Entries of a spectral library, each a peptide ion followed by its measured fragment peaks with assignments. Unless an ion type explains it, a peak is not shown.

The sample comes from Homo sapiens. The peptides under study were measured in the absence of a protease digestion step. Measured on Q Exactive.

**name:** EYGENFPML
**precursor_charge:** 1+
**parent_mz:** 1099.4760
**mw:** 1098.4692
m/z,Intensität,Zuordnung
84.045,341,Imm-E-18
86.097,938,Imm-L/I
87.056,244,Imm-N
102.055,412,a1
104.053,282,Imm-M
120.081,614,Imm-F
136.076,609,Imm-Y
245.130,149,y2-18
263.141,329,y2
265.118,305,a2
283.103,270,int GEN-18
301.114,534,int GEN
350.134,210,b3
360.194,999,y3
391.158,213,int ENF
448.180,194,int GENF
461.165,114,b4-18
464.178,97,int YGEN
507.261,178,y4
576.198,99,b5-17
722.281,259,b6-18
Reliability: 99%

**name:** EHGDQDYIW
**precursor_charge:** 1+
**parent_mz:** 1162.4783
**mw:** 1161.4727
m/z,Intensität,Zuordnung
84.045,47,Imm-E-18
86.097,175,Imm-L/I
101.071,54,Imm-Q
110.071,320,Imm-H
136.076,130,Imm-Y
195.088,41,int HG
205.097,37,y1
239.114,41,a2
244.093,114,int DQ
267.108,613,b2
279.096,46,int DY
301.114,44,int GDQ
310.114,81,int HGD
324.130,167,b3
359.119,48,int DQD
407.155,50,int QDY
416.140,167,int GDQD
421.145,411,b4-18
438.173,162,int HGDQ
439.160,133,b4
549.205,274,b5-18
567.215,100,b5
664.230,999,b6-18
682.241,291,b6
817.309,194,a7
827.291,246,b7-18
828.283,116,b7-17
845.305,493,b7
940.371,65,b8-18
958.389,185,b8
Reliability: 99%

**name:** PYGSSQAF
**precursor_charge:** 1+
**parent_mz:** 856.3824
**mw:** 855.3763
m/z,Intensität,Zuordnung
60.044,105,Imm-S
70.066,999,Imm-P
84.045,138,Imm-Q-17
101.071,158,Imm-Q
120.081,81,Imm-F
136.075,206,Imm-Y
145.060,57,int GS
166.085,105,y1
198.087,30,int SQ-18
200.102,49,int QA
216.097,207,int SQ
221.092,42,int YG
233.127,531,a2
261.123,281,b2
285.120,55,int SSQ-18
287.134,64,int SQA
290.113,32,int YGS-18
303.129,37,int SSQ
308.124,65,int YGS
318.144,320,b3
347.172,44,y3-18
360.153,65,int GSSQ
374.165,33,int SSQA
377.181,49,a4
387.165,123,b4-18
405.176,193,b4
435.183,30,y4-17
474.196,53,b5-18
492.208,50,b5
602.254,47,b6-18
620.266,44,b6
Reliability: 99%